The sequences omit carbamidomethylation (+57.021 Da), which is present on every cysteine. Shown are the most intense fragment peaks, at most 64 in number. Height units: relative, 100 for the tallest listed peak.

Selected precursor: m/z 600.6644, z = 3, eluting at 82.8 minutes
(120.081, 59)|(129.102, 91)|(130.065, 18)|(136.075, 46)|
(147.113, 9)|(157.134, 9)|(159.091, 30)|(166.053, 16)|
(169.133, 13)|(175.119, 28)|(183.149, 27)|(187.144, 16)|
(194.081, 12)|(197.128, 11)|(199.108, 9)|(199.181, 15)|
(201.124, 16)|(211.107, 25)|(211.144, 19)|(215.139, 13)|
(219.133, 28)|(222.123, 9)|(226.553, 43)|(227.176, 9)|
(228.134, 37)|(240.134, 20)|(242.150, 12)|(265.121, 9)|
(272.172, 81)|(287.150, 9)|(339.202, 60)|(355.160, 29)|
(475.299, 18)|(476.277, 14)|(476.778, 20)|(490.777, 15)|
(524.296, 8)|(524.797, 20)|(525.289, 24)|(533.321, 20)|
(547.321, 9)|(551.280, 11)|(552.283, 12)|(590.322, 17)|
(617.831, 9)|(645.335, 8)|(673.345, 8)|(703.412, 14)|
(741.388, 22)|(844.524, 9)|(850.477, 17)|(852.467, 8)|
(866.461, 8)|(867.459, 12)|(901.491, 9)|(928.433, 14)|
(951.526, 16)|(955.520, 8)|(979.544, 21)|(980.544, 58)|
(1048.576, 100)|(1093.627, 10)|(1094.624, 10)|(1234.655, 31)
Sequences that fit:
#1 VQPLQWPTFLDATKR	99%
Chemical formula: C84H130N22O22
Monoisotopic mass: 1798.9730 Da
Error: -0.9 ppm
Matched intensity: 35%
Backbone bonds with an ion: 9 of 14
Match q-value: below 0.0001
From protein: ABC-type dipeptide transport system, periplasmic component (Ferpe_0761, H9UBI5)
Location: 476-490
Neutral mass: 1798.971 Da
Termini: one end was not made by the enzyme
Residues whose order the peaks leave open: V1-Q2, P3-Q5, A12-K14
Interpreted peaks:
175.119 → y1
475.299 → y4
590.322 → y5
703.412 → y6
850.477 → y7
951.526 → y8
1048.576 → y9
524.797 → y9++
1234.655 → y10
617.831 → y10++
228.134 → b2
287.150 → y5-NH3++
673.345 → y11-NH3++
211.107 → b2-NH3
339.202 → internal-QPL
120.081 → immonium F
159.091 → immonium W

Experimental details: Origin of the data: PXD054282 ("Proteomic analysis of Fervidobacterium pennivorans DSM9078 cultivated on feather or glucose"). Derived from Fervidobacterium pennivorans DSM 9078. Sample conditions: strain: DSM 9078; genome: CP003260. Cleavage enzyme: trypsin. The peptides were measured on Orbitrap Exploris 480.